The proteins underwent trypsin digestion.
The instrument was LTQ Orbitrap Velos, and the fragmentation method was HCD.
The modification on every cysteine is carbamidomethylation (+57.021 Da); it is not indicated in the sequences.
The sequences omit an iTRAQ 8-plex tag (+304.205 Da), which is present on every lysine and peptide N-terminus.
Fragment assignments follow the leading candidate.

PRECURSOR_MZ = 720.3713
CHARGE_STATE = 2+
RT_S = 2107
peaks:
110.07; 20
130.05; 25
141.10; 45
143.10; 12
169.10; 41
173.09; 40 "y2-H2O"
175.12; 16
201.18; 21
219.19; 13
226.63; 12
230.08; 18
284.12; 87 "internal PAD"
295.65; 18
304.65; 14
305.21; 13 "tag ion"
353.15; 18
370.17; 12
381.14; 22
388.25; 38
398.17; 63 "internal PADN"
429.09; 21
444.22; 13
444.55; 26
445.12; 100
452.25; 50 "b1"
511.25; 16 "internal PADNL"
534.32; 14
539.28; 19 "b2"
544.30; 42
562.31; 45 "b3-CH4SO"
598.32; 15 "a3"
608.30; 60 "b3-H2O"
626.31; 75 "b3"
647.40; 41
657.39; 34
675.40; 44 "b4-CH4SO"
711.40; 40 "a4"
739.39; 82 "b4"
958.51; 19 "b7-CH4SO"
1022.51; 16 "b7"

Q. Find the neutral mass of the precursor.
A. From (m/z − 1.00728) × 2 we get 1438.728 Da.

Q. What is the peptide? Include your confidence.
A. M[Oxidation]SSLPADNLAT (prob. 0.99)

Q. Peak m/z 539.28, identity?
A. m/z 539.28 represents b2, namely the first 2 residues (MS), charge 1+.

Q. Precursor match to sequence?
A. The calculated m/z equals 720.3713; accordingly, the error equals 0.0 ppm.

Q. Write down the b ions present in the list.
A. b1, b2, b3, b4 and b7.